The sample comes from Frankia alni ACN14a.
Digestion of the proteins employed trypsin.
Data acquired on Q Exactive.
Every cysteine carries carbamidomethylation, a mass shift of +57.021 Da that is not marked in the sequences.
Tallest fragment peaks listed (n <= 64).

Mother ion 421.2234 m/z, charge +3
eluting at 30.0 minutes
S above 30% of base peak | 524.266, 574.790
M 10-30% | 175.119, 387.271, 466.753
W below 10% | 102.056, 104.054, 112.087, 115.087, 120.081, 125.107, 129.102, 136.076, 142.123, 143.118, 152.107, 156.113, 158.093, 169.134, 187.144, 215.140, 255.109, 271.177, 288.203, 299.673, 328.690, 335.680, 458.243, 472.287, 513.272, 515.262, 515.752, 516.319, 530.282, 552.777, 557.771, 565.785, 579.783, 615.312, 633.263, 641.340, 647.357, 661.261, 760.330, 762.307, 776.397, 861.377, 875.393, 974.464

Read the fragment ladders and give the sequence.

The precursor m/z of 421.2234 at charge 3+ translates to a neutral mass of 1260.648 Da.

y-ion series, C-terminus onward, starting at 19.018 (water plus a proton):
y1 175.119: +156.101 = R
y2 288.203: +113.084 = L/I
y3 387.271: +99.068 = V
y4 516.319: +129.048 = E
y5 647.357: +131.038 = M
y6 776.397: +129.040 = E
From the final y ion to the whole peptide (MH+): 485.26 = an unresolved gap

Beginning at a proton (1.007), read the b ions from the N-terminus:
b2 215.140: +214.133 = tentatively L/I + T, order unknown
b ion 615.312: +400.172 = an unresolved gap
b ion 875.393: +260.081 = tentatively E + M, order unknown
b ion 974.464: +99.071 = V
From the final b ion to the whole peptide (MH+ minus water): 269.18 = tentatively L/I + R, order unknown

b 215.140 plus y 776.397 differs from the neutral mass plus two protons by 271.13 = tentatively D + R, order unknown

Sequence with mass gaps: <gap 214.133><gap 271.13>EMEVLR. Read L as L or I.

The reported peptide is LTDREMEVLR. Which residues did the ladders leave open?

214.133: LT, 214.132 by calculation
271.13: DR, 271.128 by calculation
Calculated mass 1260.650 Da; observed 1260.648 Da.

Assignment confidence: 99%
Fragment matches:
| m/z | ion |
|---|---|
| 574.79 | y(9)^2+ |
| 524.27 | y(8)^2+ |
| 466.75 | y(7)^2+ |
| 175.12 | y(1) |
| 387.27 | y(3) |
| 187.14 | a(2) |
| 565.79 | y(9)-H2O^2+ |
| 516.32 | y(4) |
| 288.20 | y(2) |
| 776.40 | y(6) |
| 647.36 | y(5) |
| 215.14 | b(2) |
| 271.18 | y(2)-NH3 |
| 158.09 | y(1)-NH3 |
| 102.06 | imm(E) |
| 974.46 | b(8) |
| 515.75 | y(8)-NH3^2+ |
| 104.05 | imm(M) |
| 458.24 | y(7)-NH3^2+ |
| 615.31 | b(5) |
| 112.09 | imm(R-NH3) |
| 875.39 | b(7) |
| 515.26 | y(8)-H2O^2+ |